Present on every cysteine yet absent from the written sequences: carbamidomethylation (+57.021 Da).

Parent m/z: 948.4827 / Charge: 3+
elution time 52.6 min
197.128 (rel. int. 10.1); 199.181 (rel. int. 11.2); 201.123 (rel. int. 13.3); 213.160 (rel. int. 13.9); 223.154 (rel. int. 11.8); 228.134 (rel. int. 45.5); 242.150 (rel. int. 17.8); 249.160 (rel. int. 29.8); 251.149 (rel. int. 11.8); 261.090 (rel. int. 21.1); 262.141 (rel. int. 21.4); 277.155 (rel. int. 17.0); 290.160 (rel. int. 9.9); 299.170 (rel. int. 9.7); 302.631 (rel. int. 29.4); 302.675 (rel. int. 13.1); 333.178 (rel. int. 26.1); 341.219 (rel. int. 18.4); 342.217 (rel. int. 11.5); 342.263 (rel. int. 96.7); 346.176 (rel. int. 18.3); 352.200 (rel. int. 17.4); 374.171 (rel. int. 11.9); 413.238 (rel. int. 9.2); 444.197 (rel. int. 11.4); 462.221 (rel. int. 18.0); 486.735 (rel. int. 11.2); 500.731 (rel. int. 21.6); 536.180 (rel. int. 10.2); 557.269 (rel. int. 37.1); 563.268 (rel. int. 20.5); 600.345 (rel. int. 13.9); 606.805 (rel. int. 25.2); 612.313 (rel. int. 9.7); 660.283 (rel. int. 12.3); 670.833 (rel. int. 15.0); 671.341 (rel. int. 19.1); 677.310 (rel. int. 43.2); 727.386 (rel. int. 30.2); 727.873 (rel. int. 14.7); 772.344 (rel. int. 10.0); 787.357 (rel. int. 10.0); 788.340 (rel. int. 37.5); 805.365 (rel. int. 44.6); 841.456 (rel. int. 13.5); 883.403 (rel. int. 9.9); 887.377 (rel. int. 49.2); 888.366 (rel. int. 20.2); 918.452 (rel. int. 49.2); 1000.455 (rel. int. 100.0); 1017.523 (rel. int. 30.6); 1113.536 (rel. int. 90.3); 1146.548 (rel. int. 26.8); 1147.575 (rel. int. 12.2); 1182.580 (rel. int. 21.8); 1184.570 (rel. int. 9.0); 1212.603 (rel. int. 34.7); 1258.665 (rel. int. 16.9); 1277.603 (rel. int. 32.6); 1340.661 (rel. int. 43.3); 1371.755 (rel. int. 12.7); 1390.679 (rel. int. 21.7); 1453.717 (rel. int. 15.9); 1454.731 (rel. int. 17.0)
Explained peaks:
1000.455 → b8
1113.536 → b9
918.452 → y8
887.377 → b7
228.134 → internal-VQ
805.365 → y7
1340.661 → b11
677.310 → y6
788.340 → y7-NH3
557.269 → b9++
1212.603 → b10
1277.603 → y11
1017.523 → y9
727.386 → b12++
1146.548 → y10
333.178 → y3
606.805 → b10++
1390.679 → y12
500.731 → b8++
262.141 → y2
261.090 → internal-ME
563.268 → y5
671.341 → b11++ isotope
341.219 → internal-IVQ
462.221 → y4
242.150 → internal-QI
352.200 → b3
670.833 → b11++
213.160 → internal-IV
660.283 → y6-NH3
374.171 → internal-LME
251.149 → b2
223.154 → a2
444.197 → b7++
536.180 → internal-PYCD
772.344 → b6
787.357 → y7-H2O
612.313 → b5
Call: HITPYCDIIVQILMEVLQNTEADK
Confidence: confident, 99%
Alternative assignments: none
Chemical formula: C125H203N31O40S2 | Mass error: +0.6 ppm | Share of listed intensity explained: 70% | Taxon: Echinococcus multilocularis | Observed mass: 2842.426 Da | Stretches of unproven order: H1-I2, P4-Y5, D23-K24

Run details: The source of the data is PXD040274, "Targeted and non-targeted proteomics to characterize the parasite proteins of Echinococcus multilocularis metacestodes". Species: Echinococcus multilocularis. Experimental condition: material: metacestode vesicle tissue; method: nanoLC C18, Q Exactive, data-dependent label-free. For digestion, trypsin was used. Dissociation method: HCD.